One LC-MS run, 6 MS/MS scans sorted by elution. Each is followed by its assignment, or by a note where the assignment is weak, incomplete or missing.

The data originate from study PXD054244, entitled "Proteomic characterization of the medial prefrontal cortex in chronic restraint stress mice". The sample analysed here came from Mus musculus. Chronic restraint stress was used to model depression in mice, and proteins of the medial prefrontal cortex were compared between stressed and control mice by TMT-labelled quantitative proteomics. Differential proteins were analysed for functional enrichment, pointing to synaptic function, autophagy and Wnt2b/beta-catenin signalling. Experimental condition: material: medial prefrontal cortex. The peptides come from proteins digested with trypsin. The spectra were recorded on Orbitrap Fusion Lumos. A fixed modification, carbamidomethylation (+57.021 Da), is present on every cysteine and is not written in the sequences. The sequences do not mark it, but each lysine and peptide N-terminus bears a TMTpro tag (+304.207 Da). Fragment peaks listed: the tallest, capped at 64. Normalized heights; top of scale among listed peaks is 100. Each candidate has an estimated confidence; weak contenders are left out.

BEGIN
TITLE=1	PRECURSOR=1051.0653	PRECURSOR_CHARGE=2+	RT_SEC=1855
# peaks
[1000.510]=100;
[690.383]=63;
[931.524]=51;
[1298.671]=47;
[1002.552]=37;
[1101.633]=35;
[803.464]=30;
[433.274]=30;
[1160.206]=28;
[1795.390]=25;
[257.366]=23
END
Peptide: QEQIQAVPIANCQAAR
Posterior probability: 0.90
Could also be: none
Explained intensity: 84%
Organism: Mus musculus
Identified fragments: y9 = 1000.51 | y12 = 1298.67 | b1 = 433.27 | b3 = 690.38 | b4 = 803.46 | b5 = 931.52 | b6 = 1002.55 | b7 = 1101.63

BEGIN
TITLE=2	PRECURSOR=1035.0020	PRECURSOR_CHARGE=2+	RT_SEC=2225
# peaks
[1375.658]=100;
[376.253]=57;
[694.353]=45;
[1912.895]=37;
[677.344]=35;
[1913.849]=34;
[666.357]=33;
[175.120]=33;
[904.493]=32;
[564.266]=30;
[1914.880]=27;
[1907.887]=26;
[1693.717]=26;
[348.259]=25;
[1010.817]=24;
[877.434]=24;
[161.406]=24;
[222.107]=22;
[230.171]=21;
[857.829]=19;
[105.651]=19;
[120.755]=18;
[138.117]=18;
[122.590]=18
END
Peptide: ASACPLCQAELNMGSR
Posterior probability: 0.90
Could also be: none
Explained intensity: 55%
Organism: Mus musculus
Identified fragments: y1 = 175.12 | y5 = 564.27 | y6 = 677.34 | y8 = 877.43 | y12 = 1375.66 | b1 = 376.25 | b4 = 694.35 | b6 = 904.49 | a1 = 348.26 | a4 = 666.36

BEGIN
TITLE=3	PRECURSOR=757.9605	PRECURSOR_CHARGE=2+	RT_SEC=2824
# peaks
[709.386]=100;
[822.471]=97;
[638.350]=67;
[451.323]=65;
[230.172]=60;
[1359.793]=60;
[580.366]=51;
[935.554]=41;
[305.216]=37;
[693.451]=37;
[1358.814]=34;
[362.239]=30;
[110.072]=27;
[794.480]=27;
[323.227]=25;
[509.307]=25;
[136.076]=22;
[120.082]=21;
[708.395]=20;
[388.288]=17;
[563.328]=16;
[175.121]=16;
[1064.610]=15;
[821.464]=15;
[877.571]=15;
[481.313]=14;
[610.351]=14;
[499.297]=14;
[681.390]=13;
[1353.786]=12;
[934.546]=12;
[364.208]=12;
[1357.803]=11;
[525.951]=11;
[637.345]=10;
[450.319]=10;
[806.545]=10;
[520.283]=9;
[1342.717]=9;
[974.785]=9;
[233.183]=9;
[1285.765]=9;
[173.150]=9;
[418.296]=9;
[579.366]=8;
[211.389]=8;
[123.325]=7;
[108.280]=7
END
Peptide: GFEALIEK
Posterior probability: 0.99
Could also be: none
Explained intensity: 56%
Organism: Mus musculus
Identified fragments: y1 = 451.32 | y2 = 580.37 | y3 = 693.45 | y5 = 877.57 | b1 = 362.24 | b2 = 509.31 | b3 = 638.35 | b4 = 709.39 | b5 = 822.47 | b6 = 935.55 | a2 = 481.31 | a3 = 610.35 | a4 = 681.39 | a5 = 794.48 | immonium F = 120.08 | whole tag = 305.22

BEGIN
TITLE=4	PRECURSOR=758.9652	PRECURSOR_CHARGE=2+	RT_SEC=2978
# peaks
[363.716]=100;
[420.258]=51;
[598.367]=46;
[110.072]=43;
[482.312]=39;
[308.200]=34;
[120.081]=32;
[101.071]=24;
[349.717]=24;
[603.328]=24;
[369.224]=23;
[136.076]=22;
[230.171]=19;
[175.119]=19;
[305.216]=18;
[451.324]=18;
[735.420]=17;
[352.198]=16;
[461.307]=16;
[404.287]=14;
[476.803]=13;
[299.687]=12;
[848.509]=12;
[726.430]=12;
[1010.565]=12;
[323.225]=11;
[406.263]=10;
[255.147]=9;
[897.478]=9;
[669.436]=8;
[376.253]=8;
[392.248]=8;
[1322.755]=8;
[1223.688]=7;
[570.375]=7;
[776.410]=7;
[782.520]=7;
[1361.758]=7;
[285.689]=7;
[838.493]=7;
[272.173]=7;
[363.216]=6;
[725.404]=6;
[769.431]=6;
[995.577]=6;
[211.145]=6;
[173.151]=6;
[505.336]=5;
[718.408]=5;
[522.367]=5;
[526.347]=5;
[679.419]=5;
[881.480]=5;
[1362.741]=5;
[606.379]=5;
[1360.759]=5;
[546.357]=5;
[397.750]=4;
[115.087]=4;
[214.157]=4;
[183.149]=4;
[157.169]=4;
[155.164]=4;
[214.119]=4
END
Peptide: SLTELFAK
Posterior probability: 0.90
Could also be: none
Explained intensity: 16%
Organism: Mus musculus
Identified fragments: y1 = 451.32 | y2 = 522.37 | y3 = 669.44 | y4 = 782.52 | b1 = 392.25 | b2 = 505.34 | b3 = 606.38 | b4 = 735.42 | b5 = 848.51 | b6 = 995.58 | immonium F = 120.08 | whole tag = 305.22
Likely co-fragmented peptide: VGHQLIVNVLQATDLPPR (3+, m/z 758.78): y1 = 175.12 | y2 = 272.17 | y3 = 369.22 | b2 = 461.31 | y4 = 482.31 | b3 = 598.37 | b4 = 726.43 | y7 = 769.43 | y9 = 1010.57 | y11 = 1223.69 | y12 = 1322.76

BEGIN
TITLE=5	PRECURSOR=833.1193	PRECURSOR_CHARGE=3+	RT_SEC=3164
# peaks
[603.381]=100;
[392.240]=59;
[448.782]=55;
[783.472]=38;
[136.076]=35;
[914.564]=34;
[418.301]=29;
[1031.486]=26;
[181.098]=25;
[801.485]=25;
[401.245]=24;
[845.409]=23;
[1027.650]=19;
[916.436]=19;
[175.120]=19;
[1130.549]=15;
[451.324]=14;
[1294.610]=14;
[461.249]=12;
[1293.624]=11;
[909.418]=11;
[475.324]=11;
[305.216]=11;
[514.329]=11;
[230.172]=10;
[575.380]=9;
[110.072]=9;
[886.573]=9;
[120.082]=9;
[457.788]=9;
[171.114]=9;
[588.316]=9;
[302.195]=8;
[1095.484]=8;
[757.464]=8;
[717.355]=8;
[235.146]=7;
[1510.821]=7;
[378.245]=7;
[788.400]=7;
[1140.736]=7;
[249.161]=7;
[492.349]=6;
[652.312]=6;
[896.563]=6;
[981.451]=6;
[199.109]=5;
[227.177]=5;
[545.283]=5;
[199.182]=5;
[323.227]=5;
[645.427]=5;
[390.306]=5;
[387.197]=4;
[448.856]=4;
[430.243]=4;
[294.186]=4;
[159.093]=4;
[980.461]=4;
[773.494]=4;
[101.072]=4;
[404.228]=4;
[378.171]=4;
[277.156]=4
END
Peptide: IGQPTLLLYVDAGAETM[+15.9949]TQR
Posterior probability: 0.99
Could also be: none
Explained intensity: 58%
Organism: Mus musculus
Identified fragments: y1 = 175.12 | y3 = 404.23 | y5 = 652.31 | y8 = 909.42 | y9 = 980.46 | y10 = 1095.48 | b1 = 418.30 | b2 = 475.32 | b3 = 603.38 | b5 = 801.49 | b6 = 914.56 | b7 = 1027.65 | b8 = 1140.74 | y3-NH3 = 387.20 | y5-CH4SO = 588.32 | y6-CH4SO = 717.36 | y10-CH4SO = 1031.49 | y11-CH4SO = 1130.55 | b5-H2O = 783.47 | b6-H2O = 896.56 | a1 = 390.31 | a3 = 575.38 | a6 = 886.57 | internal PT-CO = 171.11 | internal PT-H2O = 181.10 | internal PT = 199.11 | internal LL-CO = 199.18 | internal LL = 227.18 | internal LY-CO = 249.16 | internal LY = 277.16 | immonium Q = 101.07 | immonium Y = 136.08 | whole tag = 305.22

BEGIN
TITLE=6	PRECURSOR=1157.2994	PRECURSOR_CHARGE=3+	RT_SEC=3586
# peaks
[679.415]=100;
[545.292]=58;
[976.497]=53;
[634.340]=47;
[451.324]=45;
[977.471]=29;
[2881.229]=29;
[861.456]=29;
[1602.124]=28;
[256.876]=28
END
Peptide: VDDLNDLLEDSVEPIILVHEDIPMK
Posterior probability: 0.60
Could also be: none
Identified fragments: y1 = 451.32 | y3 = 679.42 | b3 = 634.34 | b5 = 861.46 | b6 = 976.50